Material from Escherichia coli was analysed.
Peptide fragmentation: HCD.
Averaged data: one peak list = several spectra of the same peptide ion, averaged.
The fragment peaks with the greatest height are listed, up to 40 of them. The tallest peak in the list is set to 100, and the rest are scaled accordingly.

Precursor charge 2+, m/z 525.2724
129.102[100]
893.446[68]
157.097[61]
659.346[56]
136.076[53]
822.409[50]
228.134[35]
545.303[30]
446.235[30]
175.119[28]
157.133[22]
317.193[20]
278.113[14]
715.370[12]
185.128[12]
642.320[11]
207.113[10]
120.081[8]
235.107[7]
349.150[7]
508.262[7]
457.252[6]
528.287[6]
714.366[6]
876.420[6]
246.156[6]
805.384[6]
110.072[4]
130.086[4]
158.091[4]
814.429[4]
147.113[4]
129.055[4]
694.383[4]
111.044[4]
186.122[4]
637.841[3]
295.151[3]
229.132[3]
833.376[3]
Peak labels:
175.119	y1
246.156	y2
317.193	y3
446.235	y4
545.303	y5
659.346	y6
822.409	y7
893.446	y8
157.097	b1
228.134	b2
158.091	y1-NH3
229.132	y2-NH3
642.320	y6-NH3
805.384	y7-NH3
876.420	y8-NH3
129.102	a1
207.113	int AY-CO
235.107	int AY
278.113	int YN
349.150	int AYN
136.076	Imm-Y
Top hit: [+43.0058]-IAYNVEAAR
Estimated confidence: 0.99
Monoisotopic mass: 1048.5302 Da; Bond coverage: 8 of 8; Protein match: DNA-directed RNA polymerase subunit alpha (rpoA, P0A7Z4); Protein's organism: Escherichia coli; Order not fixed by the main ion series: none